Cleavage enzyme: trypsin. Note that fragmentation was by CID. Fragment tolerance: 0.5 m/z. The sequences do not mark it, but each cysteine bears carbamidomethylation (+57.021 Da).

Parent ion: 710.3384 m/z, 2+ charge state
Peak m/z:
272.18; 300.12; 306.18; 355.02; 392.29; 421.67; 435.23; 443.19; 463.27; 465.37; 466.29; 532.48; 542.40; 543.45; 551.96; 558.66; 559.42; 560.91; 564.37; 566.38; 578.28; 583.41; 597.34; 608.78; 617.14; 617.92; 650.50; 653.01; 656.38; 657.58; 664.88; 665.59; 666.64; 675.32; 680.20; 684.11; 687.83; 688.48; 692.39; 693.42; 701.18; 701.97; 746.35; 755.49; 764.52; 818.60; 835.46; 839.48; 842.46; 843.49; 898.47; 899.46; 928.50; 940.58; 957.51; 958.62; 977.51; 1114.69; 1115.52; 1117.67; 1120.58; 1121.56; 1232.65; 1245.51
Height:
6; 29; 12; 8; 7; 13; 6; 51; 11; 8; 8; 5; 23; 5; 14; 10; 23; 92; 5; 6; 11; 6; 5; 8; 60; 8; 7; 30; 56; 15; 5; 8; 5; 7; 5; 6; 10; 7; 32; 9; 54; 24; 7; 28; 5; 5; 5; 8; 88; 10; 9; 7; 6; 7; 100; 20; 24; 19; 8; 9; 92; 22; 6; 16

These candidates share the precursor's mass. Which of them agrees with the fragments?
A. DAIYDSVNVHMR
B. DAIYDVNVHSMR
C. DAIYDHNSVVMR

Choice A, DAIYDSVNVHMR. Matched ions (b and y): 20 for A, 13 for B and 13 for C.

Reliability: firm, 99%
Fragment matches: 272.18: a3, 300.12: b3, 306.18: y2, 421.67: y7++, 435.23: a4, 443.19: y3, 463.27: b4, 542.40: y4, 543.45: y4 iso1, 551.96: y9-H2O++, 560.91: y9++, 578.28: b5, 617.14: y10++, 653.01: y11++, 656.38: y5, 701.18: parent-H2O++, 746.35: b7-H2O, 755.49: y6, 764.52: b7, 842.46: y7, 843.49: y7 iso1, 957.51: y8, 958.62: y8 iso1, 977.51: b9, 1114.69: b10, 1115.52: b10 iso1, 1120.58: y9, 1121.56: y9 iso1, 1245.51: b11